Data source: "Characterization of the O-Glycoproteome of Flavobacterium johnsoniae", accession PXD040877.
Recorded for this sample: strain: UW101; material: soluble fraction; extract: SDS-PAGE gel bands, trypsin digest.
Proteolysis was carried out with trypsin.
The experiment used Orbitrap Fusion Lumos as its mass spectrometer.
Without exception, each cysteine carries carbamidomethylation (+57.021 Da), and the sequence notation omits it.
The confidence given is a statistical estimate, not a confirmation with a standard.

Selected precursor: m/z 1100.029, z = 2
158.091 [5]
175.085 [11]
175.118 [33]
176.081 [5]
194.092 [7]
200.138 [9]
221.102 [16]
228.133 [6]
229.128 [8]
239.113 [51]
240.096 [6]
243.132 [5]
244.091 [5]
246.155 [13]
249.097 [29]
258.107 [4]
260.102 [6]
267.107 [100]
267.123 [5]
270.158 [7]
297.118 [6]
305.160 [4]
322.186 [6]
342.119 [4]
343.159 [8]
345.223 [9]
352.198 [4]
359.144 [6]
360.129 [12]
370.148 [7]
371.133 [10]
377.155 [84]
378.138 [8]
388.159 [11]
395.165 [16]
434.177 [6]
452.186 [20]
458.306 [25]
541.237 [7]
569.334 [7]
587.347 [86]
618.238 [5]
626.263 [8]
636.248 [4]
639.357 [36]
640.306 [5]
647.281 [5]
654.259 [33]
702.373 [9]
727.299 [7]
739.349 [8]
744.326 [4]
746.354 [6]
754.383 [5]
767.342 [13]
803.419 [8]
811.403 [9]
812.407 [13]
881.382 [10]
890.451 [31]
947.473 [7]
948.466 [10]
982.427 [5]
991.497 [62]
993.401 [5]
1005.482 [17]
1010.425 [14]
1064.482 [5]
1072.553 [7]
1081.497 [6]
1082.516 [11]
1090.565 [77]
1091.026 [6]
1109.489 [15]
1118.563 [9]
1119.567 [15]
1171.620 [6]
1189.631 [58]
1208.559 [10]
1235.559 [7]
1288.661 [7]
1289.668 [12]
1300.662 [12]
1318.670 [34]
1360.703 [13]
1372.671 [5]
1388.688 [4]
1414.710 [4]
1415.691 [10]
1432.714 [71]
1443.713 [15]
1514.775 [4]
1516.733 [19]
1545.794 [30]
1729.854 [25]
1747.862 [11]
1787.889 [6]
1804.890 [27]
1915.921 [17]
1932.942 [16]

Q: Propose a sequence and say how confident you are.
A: HEQGW(+15.99)INEVVTSTDELVAR (prob. 0.90)

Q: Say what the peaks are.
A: 158.091 [y1-NH3], 175.118 [y1], 200.138 [internal-IN-CO], 228.133 [internal-IN], 229.128 [y2-NH3], 239.113 [a2], 240.096 [internal-EQ-H2O], 243.132 [internal-EL], 244.091 [internal-NE], 246.155 [y2], 249.097 [b2-H2O], 258.107 [internal-EQ], 260.102 [internal-GW(+15.99)], 267.107 [b2], 343.159 [internal-NEV], 345.223 [y3], 377.155 [b3-H2O], 378.138 [b3-NH3], 388.159 [internal-QGW(+15.99)], 395.165 [b3], 434.177 [b4-H2O], 452.186 [b4], 458.306 [y4], 569.334 [y5-H2O], 587.347 [y5], 626.263 [a5], 636.248 [b5-H2O], 654.259 [b5], 702.373 [y6], 739.349 [a6], 767.342 [b6], 803.419 [y7], 881.382 [b7], 890.451 [y8], 982.427 [a8], 991.497 [y9], 993.401 [b8-NH3], 1010.425 [b8], 1072.553 [y10-H2O], 1081.497 [a9], 1090.565 [y10], 1091.026 [prec-H2O^2+], 1109.489 [b9], 1171.620 [y11-H2O], 1189.631 [y11], 1208.559 [b10], 1300.662 [y12-H2O], 1318.670 [y12], 1414.710 [y13-H2O], 1415.691 [y13-NH3], 1432.714 [y13], 1545.794 [y14], 1729.854 [y15-H2O], 1747.862 [y15], 1804.890 [y16], 1915.921 [y17-NH3], 1932.942 [y17]

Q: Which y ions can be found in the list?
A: y1, y2, y3, y4, y5, y6, y7, y8, y9, y10, y11, y12, y13, y14, y15, y16 and y17.

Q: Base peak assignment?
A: The signal at m/z 267.107 corresponds to b2, namely the first 2 residues (HE), charge 1+.